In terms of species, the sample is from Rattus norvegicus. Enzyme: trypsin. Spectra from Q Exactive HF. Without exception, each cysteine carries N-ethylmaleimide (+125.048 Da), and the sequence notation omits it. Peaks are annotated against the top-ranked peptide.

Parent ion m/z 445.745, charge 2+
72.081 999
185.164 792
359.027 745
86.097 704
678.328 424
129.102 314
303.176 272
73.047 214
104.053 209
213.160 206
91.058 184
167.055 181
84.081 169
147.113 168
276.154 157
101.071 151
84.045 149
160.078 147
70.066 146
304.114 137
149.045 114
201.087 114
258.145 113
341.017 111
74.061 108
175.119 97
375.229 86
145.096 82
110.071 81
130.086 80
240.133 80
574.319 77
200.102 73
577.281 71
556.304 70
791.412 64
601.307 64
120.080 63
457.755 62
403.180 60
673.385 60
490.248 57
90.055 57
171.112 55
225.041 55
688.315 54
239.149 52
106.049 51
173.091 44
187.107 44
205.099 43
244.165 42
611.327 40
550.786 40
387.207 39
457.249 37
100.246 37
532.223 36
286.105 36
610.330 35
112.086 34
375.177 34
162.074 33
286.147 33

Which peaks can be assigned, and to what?
Imm-V 72.08
Imm-T 74.06
Imm-E-H2O 84.05
Imm-K-NH3 84.08
Imm-L/I 86.10
y1-H2O 129.10
y1-NH3 130.09
y1 147.11
a2 185.16
b2 213.16
y2-H2O 258.15
y2 276.15
int TSD-H2O 286.11
int TSD 304.11
y7-H2O 2+ 387.21
int TSDV 403.18
y4 490.25
y5 577.28
y6 678.33
y7 791.41

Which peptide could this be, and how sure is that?
VLTSDVEK
Confidence: confident

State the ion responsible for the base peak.
Ion: Imm-V. m/z: 72.081. Corresponds to the immonium ion of valine.

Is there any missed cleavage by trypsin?
Zero.

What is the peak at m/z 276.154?
The ion y2 gives the peak at m/z 276.154; it corresponds to the last 2 residues (EK), charge 1+.

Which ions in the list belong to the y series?
y1, y2, y4, y5, y6 and y7.